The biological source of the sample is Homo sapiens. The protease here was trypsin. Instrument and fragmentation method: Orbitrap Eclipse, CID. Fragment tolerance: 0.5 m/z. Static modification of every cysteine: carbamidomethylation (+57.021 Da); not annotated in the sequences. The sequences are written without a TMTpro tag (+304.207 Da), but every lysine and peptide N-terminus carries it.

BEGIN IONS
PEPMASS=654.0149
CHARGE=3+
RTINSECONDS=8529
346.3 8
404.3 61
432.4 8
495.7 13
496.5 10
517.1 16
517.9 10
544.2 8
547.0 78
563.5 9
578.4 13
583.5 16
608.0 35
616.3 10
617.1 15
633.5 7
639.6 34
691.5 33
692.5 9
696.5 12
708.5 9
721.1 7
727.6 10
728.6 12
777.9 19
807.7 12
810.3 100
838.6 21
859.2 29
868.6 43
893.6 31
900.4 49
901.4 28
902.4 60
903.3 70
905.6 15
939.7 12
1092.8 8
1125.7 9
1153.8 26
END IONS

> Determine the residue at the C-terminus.
Arginine (R)

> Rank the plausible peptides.
MFLGDAVDVFETRR
P(correct): 0.99

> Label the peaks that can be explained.
  432.4 y3
  708.5 y5
  807.7 y6
  404.3 y6(2+)
  1092.8 y9
  547.0 y9(2+)
  583.5 b2
  696.5 b3
  868.6 b5
  939.7 b6
  1153.8 b8
  893.6 b13(2+)
  905.6 y7-NH3
  691.5 b10-H2O(2+) or y5-NH3

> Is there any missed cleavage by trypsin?
1 missed, following R13.

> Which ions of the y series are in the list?
y3, y5, y6 and y9.

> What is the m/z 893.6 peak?
That peak, m/z 893.6, is b13(2+): the first 13 residues (MFLGDAVDVFETR), charge 2+.

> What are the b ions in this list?
b2, b3, b5, b6, b8 and b13.